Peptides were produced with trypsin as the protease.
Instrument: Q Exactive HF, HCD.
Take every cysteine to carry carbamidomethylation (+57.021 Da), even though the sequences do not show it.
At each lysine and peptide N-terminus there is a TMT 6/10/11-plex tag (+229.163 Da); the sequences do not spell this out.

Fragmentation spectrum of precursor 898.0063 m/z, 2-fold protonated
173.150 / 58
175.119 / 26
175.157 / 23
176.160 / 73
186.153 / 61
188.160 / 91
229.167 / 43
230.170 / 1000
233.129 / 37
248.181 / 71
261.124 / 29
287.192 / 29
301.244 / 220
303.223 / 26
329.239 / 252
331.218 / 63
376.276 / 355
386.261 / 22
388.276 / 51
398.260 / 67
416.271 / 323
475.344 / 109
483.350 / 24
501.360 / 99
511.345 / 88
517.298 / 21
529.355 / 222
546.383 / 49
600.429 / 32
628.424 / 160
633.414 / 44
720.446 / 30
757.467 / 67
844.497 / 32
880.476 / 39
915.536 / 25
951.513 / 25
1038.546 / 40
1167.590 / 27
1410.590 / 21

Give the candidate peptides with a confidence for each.
1) VSLVESACSSAVK: very high, 99%

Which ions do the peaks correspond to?
cleaved tag 230.170 | y1 376.276 | b2 416.271 | b1 329.239 | b3 529.355 | a1 301.244 | b4 628.424 | y2 475.344 | a3 501.360 | b3-H2O 511.345 | b2-H2O 398.260 | b5 757.467 | a2 388.276 | y3 546.383 | y4 633.414 | y8 1038.546 | y6 880.476 | b6 844.497 | a4 600.429 | y5 720.446 | y9 1167.590 | b7 915.536 | y7 951.513

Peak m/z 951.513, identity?
At m/z 951.513 the ion is y7, which denotes the last 7 residues (ACSSAVK), charge 1+.

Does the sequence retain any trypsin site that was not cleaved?
None present.